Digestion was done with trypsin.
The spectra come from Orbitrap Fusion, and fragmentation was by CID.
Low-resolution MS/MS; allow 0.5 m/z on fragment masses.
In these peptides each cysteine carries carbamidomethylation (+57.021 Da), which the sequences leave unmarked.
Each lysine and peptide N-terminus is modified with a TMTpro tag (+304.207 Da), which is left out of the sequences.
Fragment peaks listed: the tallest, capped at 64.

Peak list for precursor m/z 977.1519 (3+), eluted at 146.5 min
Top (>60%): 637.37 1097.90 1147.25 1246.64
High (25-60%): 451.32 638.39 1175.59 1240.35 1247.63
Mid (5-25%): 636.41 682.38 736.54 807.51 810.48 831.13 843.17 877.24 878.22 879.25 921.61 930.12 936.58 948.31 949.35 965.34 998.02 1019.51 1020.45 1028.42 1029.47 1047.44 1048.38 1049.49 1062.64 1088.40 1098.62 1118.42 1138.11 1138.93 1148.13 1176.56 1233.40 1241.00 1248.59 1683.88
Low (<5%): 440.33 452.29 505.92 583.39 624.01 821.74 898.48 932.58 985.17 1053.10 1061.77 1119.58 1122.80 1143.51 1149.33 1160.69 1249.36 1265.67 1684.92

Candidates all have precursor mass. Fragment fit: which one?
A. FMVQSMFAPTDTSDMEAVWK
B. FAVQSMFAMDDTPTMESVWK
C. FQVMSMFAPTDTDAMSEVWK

Answer: A (FMVQSMFAPTDTSDMEAVWK). Count the b and y ions that match: 13 for A, 5 for B and 10 for C.

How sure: firm
Interpreted peaks: 451.32 [y1] | 452.29 [b1] | 583.39 [b2] | 637.37 [y2] | 638.39 [y2 M+1] | 682.38 [b3] | 736.54 [y3] | 807.51 [y4] | 810.48 [b4] | 831.13 [b12(2+)] | 878.22 [y13(2+)] | 936.58 [y5] | 1028.42 [b6] | 1029.47 [b6 M+1] | 1053.10 [b16-H2O(2+)] | 1097.90 [b17(2+)] | 1138.11 [b18-H2O(2+)] | 1147.25 [b18(2+)] | 1175.59 [b7] | 1176.56 [b7 M+1] | 1240.35 [b19(2+)] | 1246.64 [b8] | 1247.63 [b8 M+1] | 1683.88 [y12] | 1684.92 [y12 M+1]